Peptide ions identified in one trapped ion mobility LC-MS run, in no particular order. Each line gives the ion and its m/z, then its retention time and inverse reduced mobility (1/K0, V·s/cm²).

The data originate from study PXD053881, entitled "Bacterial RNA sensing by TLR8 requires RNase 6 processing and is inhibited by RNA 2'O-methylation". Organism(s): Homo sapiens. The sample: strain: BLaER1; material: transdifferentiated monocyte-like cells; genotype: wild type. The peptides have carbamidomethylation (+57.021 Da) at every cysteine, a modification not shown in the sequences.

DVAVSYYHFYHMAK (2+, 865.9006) RT 50.5 min; 1/K0 = 1.138
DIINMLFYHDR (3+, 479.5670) RT 81.8 min; 1/K0 = 0.776
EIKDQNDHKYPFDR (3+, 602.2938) RT 13.5 min; 1/K0 = 0.847
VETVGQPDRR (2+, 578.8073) RT 6.7 min; 1/K0 = 0.893
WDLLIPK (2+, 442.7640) RT 70.0 min; 1/K0 = 0.786
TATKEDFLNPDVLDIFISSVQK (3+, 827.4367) RT 91.2 min; 1/K0 = 0.937
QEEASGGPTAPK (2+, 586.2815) RT 6.9 min; 1/K0 = 0.872
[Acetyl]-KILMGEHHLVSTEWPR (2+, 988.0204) RT 67.9 min; 1/K0 = 1.267
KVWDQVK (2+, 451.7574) RT 11.2 min; 1/K0 = 0.776
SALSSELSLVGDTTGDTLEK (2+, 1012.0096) RT 75.4 min; 1/K0 = 1.172
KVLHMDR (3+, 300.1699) RT 2.9 min; 1/K0 = 0.673
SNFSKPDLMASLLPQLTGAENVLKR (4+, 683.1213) RT 85.5 min; 1/K0 = 0.941
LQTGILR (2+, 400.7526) RT 32.6 min; 1/K0 = 0.763
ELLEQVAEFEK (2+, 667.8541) RT 67.9 min; 1/K0 = 0.951
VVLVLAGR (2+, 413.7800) RT 40.4 min; 1/K0 = 0.770
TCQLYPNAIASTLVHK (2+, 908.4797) RT 63.4 min; 1/K0 = 1.190
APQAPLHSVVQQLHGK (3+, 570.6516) RT 33.8 min; 1/K0 = 0.854
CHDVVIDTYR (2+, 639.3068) RT 21.2 min; 1/K0 = 0.940
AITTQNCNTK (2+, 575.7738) RT 5.3 min; 1/K0 = 0.849
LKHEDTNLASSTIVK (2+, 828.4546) RT 18.3 min; 1/K0 = 1.073
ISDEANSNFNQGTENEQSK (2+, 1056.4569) RT 17.4 min; 1/K0 = 1.128
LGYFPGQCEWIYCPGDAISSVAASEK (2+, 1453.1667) RT 86.5 min; 1/K0 = 1.418
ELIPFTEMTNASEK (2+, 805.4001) RT 70.3 min; 1/K0 = 1.060
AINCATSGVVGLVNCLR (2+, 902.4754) RT 75.4 min; 1/K0 = 1.099
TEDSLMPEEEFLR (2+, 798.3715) RT 71.0 min; 1/K0 = 1.029
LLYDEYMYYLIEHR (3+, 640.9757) RT 85.1 min; 1/K0 = 0.877
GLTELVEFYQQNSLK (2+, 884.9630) RT 83.7 min; 1/K0 = 1.190
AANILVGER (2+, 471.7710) RT 23.7 min; 1/K0 = 0.809
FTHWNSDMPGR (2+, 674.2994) RT 27.1 min; 1/K0 = 0.932
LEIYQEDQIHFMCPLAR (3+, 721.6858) RT 74.3 min; 1/K0 = 0.890
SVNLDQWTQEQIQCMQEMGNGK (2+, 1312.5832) RT 84.0 min; 1/K0 = 1.292
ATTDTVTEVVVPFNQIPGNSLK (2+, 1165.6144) RT 79.0 min; 1/K0 = 1.259
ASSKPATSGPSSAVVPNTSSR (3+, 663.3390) RT 15.3 min; 1/K0 = 0.831
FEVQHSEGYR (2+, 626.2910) RT 13.0 min; 1/K0 = 0.938
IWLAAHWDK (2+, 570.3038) RT 49.4 min; 1/K0 = 0.925
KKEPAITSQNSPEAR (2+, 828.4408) RT 6.8 min; 1/K0 = 1.026
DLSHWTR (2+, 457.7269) RT 19.4 min; 1/K0 = 0.816
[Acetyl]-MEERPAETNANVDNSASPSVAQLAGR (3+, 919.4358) RT 56.9 min; 1/K0 = 1.000
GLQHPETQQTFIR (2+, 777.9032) RT 27.2 min; 1/K0 = 1.047
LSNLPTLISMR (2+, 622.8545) RT 70.6 min; 1/K0 = 0.912
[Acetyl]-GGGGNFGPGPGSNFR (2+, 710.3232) RT 33.8 min; 1/K0 = 0.935
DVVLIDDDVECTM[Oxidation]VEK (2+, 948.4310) RT 62.5 min; 1/K0 = 1.114
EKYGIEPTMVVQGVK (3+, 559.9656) RT 51.3 min; 1/K0 = 0.784
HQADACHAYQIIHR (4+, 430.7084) RT 15.1 min; 1/K0 = 0.728
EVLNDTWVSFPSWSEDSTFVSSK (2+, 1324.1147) RT 87.7 min; 1/K0 = 1.326
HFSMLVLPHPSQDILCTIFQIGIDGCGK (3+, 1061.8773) RT 79.8 min; 1/K0 = 1.101
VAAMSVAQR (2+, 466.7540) RT 13.4 min; 1/K0 = 0.799
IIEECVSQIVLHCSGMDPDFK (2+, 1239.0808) RT 77.8 min; 1/K0 = 1.359
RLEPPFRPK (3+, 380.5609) RT 16.2 min; 1/K0 = 0.726
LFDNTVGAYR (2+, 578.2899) RT 42.1 min; 1/K0 = 0.877
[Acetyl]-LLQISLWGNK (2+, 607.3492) RT 87.6 min; 1/K0 = 0.908
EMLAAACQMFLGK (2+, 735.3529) RT 76.0 min; 1/K0 = 0.996
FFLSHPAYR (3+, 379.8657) RT 35.0 min; 1/K0 = 0.739
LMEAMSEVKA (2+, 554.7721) RT 39.2 min; 1/K0 = 0.871
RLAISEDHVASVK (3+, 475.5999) RT 18.3 min; 1/K0 = 0.798
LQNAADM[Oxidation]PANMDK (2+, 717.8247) RT 12.8 min; 1/K0 = 0.953
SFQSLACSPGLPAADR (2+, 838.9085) RT 55.5 min; 1/K0 = 1.056
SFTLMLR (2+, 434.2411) RT 58.8 min; 1/K0 = 0.778
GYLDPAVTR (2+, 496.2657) RT 31.4 min; 1/K0 = 0.825
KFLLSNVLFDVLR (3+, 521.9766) RT 89.3 min; 1/K0 = 0.828
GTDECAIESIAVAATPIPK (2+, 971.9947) RT 75.9 min; 1/K0 = 1.112
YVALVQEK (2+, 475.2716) RT 22.3 min; 1/K0 = 0.818
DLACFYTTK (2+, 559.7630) RT 47.2 min; 1/K0 = 0.865
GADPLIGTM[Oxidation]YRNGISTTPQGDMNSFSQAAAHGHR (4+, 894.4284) RT 60.7 min; 1/K0 = 1.196